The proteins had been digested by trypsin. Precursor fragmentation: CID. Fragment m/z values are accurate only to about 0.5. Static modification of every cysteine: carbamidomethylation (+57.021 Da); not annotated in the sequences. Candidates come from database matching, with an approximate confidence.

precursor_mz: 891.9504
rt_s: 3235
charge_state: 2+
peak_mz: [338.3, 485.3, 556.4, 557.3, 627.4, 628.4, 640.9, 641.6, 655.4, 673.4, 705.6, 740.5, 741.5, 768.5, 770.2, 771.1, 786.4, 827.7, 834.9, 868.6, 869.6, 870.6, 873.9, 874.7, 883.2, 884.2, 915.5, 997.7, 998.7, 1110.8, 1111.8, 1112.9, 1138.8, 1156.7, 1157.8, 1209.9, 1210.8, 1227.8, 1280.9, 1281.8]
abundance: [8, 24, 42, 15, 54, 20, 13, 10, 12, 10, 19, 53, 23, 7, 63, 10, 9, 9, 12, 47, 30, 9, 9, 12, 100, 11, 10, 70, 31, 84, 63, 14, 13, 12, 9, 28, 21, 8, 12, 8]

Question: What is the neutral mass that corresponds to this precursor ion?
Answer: By the relation M = (m/z − 1.00728) × 2, M is 1781.886 Da.

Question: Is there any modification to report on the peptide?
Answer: None to report.

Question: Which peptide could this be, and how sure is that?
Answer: EDEEAVLEKIAAFYR
Match confidence: almost certain

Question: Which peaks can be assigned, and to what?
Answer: y_2 at 338.3, b_4-18 or y_3 at 485.3, y_4 at 556.4, y_4 M+1 at 557.3, y_5 at 627.4, y_5 M+1 at 628.4, b_6-18 at 655.4, b_6 at 673.4, y_12^2+ at 705.6, y_6 at 740.5, y_6 M+1 at 741.5, b_7-18 at 768.5, y_13^2+ at 770.2, b_7 at 786.4, y_14^2+ at 827.7, y_7 at 868.6, y_7 M+1 at 869.6, precursor-18^2+ at 883.2, b_8 at 915.5, y_8 at 997.7, y_8 M+1 at 998.7, y_9 at 1110.8, y_9 M+1 at 1111.8, b_10-18 at 1138.8, b_10 at 1156.7, b_10 M+1 at 1157.8, y_10 at 1209.9, y_10 M+1 at 1210.8, b_11 at 1227.8, y_11 at 1280.9

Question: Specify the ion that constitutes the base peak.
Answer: The ion observed at m/z 883.2 is precursor-18^2+. It represents the whole peptide after loss of water.

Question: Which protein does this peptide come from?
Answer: Swarming motility protein SwrD (swrD, C0H412), residues 42 to 56.

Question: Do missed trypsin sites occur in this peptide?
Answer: Yes, 1; the enzyme did not cut after K9.